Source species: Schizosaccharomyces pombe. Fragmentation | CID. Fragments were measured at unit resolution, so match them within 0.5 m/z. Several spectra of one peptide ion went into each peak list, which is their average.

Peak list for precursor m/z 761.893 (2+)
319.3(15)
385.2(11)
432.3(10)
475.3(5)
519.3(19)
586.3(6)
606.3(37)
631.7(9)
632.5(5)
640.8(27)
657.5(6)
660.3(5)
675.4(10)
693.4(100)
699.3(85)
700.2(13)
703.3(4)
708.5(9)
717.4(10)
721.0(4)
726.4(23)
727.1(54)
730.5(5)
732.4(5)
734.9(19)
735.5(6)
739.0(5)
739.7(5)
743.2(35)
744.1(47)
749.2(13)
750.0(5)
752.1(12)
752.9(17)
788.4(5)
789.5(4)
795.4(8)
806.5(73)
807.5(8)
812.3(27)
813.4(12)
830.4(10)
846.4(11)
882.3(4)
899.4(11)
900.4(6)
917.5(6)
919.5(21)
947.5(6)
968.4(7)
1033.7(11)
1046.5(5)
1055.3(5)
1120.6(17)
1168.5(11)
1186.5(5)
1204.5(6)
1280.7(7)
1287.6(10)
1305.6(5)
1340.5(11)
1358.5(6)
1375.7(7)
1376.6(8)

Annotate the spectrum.
- 319.3: y3
- 432.3: y4
- 519.3: y5
- 606.3: y6
- 693.4: y7
- 806.5: y8
- 919.5: y9
- 1033.7: y10
- 1120.6: y11
- 1280.7: y12
- 640.8: y12++
- 717.4: b6
- 830.4: b7
- 917.5: b8
- 1204.5: b11
- 1305.6: b12
- 1376.6: b13
- 675.4: y7-H2O
- 788.4: y8-H2O
- 1375.7: y13-H2O
- 385.2: b3-H2O
- 586.3: b5-H2O
- 699.3: b6-H2O
- 899.4: b8-H2O
- 1186.5: b11-H2O
- 1287.6: b12-H2O
- 752.9: precursor-H2O++
- 700.2: b6-H2O iso1
- 807.5: y8 iso1

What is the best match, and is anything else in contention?
ELC[Carbamidomethyl]SNLLSSSLTAK
Assignment confidence: 0.99

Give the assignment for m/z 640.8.
That's y12++ at m/z 640.8, in other words the last 12 residues (CSNLLSSSLTAK), charge 2+.